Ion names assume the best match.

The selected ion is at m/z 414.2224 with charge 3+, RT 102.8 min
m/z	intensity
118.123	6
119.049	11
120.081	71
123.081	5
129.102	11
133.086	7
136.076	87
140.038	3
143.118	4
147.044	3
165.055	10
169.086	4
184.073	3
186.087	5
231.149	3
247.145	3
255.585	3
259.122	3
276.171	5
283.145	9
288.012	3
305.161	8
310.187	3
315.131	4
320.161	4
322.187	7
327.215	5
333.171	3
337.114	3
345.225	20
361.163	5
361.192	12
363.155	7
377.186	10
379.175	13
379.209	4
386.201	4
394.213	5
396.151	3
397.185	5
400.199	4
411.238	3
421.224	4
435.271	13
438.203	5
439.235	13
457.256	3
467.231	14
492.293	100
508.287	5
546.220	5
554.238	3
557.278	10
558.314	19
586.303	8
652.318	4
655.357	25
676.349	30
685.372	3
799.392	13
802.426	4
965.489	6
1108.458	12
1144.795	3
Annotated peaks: 322.187 is y2 +RF, 435.271 is y3 +L, 492.293 is y4 +G, 655.357 is y5 +Y, 802.426 is y6 +F, 965.489 is y7 +Y, 276.171 is b2 +FK, 439.235 is b3 +Y, 586.303 is b4 +F, 305.161 is y2-NH3, 421.224 is b3-H2O, 411.238 is a3, 327.215 is internal-GLR, 120.081 is immonium F, 136.076 is immonium Y
Proposed sequence: FKYFYGLRF - 99%
Modified residues: none
Calculated monoisotopic mass: 1239.6441 Da
Explained intensity: 52%
Bond coverage: 6 of 8
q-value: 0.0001
Protein's organism: Homo sapiens

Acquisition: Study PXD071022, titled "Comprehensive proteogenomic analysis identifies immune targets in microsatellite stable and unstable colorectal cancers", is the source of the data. The sample originates from Homo sapiens. Conditions of this sample: material: primary tumor tissue (colon); clinical group: colorectal adenocarcinoma; extract: HLA class I peptides (W6/32 immunoprecipitation). The peptides went into the measurement without being digested by a protease. These spectra were measured on Orbitrap Ascend.